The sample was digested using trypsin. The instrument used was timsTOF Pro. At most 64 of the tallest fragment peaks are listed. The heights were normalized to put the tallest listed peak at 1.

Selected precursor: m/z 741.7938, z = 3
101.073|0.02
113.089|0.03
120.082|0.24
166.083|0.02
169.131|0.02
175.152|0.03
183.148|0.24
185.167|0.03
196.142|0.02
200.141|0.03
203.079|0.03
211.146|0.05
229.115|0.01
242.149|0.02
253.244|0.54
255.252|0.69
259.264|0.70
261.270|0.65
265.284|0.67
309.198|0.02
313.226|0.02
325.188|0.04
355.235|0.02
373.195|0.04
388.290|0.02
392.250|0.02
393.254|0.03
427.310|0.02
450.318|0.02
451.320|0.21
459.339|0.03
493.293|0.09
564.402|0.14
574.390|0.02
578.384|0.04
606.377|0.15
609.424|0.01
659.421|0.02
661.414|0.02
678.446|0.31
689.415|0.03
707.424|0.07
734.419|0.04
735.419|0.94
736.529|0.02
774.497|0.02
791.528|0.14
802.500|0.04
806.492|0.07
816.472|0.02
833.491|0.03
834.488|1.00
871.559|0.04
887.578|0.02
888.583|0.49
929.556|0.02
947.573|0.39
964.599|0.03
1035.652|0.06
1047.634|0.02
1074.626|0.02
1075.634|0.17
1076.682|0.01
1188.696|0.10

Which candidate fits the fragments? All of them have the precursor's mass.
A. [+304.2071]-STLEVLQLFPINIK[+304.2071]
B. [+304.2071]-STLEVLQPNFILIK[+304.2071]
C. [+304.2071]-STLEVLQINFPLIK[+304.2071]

It's A: [+304.2071]-STLEVLQLFPINIK[+304.2071]. Matching b and y ions: 13 for A, 9 for B and 11 for C.

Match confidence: 99%
Fragment annotation: 120.082 imm F; 183.148 int(PI-CO); 211.146 int(PI); 242.149 int(LQ); 325.188 int(PIN); 355.235 int(LQL); 392.250 b1; 451.320 y1; 493.293 b2; 564.402 y2; 578.384 a3; 606.377 b3; 661.414 y3-NH3; 678.446 y3; 707.424 a4; 735.419 b4; 774.497 y4-NH3; 791.528 y4; 806.492 a5; 816.472 b5-H2O; 834.488 b5; 871.559 y5-NH3; 888.583 y5; 929.556 b6-H2O; 947.573 b6; 1035.652 y6; 1047.634 a7; 1075.634 b7